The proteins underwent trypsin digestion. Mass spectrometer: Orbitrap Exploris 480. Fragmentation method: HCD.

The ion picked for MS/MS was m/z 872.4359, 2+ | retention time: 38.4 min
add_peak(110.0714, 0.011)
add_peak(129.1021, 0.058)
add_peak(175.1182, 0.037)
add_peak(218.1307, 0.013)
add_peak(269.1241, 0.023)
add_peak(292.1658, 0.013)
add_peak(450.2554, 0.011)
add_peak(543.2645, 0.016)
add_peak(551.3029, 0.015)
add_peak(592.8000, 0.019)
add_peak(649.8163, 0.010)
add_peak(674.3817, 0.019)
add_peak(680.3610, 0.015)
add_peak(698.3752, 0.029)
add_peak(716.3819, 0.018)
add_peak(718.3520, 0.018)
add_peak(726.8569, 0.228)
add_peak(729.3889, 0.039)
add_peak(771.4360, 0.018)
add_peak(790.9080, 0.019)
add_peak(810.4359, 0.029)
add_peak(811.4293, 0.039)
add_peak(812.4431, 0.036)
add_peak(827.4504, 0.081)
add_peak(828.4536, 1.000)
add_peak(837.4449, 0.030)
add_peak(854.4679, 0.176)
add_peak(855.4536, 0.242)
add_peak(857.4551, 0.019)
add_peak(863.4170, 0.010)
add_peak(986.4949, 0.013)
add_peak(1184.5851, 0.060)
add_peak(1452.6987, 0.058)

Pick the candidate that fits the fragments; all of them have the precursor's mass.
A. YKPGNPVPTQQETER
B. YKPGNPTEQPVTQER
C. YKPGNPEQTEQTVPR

YKPGNPTEQPVTQER, listed as B. Matched ions (b and y): 8 for A, 11 for B and 9 for C.

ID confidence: 0.99
Fragment matches:
* 175.1182 = y1
* 269.1241 = internal-PGN
* 292.1658 = b2
* 543.2645 = b5-NH3
* 592.8000 = y10++
* 649.8163 = y11++
* 718.3520 = y13-NH3++
* 726.8569 = y13++
* 729.3889 = y6
* 790.9080 = y14++
* 857.4551 = y7
* 863.4170 = parent-H2O++
* 986.4949 = y8
* 1184.5851 = y10
* 1452.6987 = y13